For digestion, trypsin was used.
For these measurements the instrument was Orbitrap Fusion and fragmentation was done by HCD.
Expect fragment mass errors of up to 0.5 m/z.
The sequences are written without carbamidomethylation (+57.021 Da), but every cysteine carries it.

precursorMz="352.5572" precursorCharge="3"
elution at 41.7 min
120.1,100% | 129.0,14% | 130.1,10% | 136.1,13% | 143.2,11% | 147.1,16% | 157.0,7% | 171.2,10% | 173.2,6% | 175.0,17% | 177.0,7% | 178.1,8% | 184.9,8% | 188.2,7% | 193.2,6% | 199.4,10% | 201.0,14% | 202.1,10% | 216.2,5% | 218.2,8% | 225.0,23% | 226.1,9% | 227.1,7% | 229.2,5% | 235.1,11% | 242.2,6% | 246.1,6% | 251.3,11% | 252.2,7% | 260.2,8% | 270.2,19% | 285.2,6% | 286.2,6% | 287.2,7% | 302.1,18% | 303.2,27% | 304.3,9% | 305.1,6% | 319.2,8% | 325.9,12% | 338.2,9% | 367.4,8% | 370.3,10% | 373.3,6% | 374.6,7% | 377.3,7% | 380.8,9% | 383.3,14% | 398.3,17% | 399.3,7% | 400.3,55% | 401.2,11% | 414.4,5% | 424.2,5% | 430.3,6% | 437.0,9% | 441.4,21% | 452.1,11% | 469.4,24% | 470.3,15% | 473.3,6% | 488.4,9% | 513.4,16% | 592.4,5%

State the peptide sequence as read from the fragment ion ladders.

With a charge of 3+, the precursor at m/z 352.5572 amounts to 1054.650 Da as a neutral molecule.

The y series goes from the C-terminus, and its starting value is water plus a proton (19.018):
y1 147.1: +128.1 = K/Q
y2 260.2: +113.1 = L/I
y3 373.3: +113.1 = L/I
y4 488.4: +115.1 = D
How far from the last y ion to MH+? 567.3 = an unassigned stretch

b ions in order from the N-terminus, measured from a proton (1.007):
b2 270.2: +269.2 = a mass that would fit L/I + R
b3 398.3: +128.1 = K/Q
b4 469.4: +71.1 = A

Between the cleavages of b 469.4 and y 488.4, by the precursor mass: 98.9 = V

Result: {269.2}(K/Q)AVDLL(K/Q), incomplete where a mass is shown. I and L are not distinguished.

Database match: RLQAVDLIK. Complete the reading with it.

Gap 269.2 -> RL (269.185)
Whole peptide: calculated 1054.650 Da, measured 1054.650.

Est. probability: 99%
Peak labels: 129.0 [y1-H2O or a1], 147.1 [y1], 235.1 [b4^2], 260.2 [y2], 270.2 [b2], 370.3 [a3], 373.3 [y3], 398.3 [b3], 469.4 [b4], 488.4 [y4]